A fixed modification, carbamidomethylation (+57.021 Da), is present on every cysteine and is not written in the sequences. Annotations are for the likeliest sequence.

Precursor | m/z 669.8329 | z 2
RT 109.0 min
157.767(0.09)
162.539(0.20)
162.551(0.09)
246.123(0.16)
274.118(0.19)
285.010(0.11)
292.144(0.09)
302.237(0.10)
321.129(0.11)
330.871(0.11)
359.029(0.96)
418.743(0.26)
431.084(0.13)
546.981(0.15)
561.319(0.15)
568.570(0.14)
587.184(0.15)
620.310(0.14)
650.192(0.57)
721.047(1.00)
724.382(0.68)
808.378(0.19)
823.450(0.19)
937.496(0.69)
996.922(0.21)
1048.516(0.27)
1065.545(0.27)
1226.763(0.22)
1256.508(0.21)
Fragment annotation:
y4 561.319
y5 724.382
y6 823.450
y7 937.496
y8 1065.545
b2 274.118
y8-NH3 1048.516
a2 246.123
Candidate peptides: {"SWQNVYCILR": "99%"}
PTMs: only the fixed ones; Molecular formula: C60H91N17O16S; Share of listed intensity explained: 33%; Cleavages seen: 5 of 9; Measured neutral mass: 1337.651 Da; Stretches of unproven order: S1-W2, C7-R10

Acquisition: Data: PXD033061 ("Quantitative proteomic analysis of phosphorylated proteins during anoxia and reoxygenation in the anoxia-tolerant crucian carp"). Sample origin: Carassius carassius. Conditions of this sample: material: brain; extract: phosphopeptides (TiO2 enrichment). Protein cleavage by trypsin. Data were collected on Q Exactive.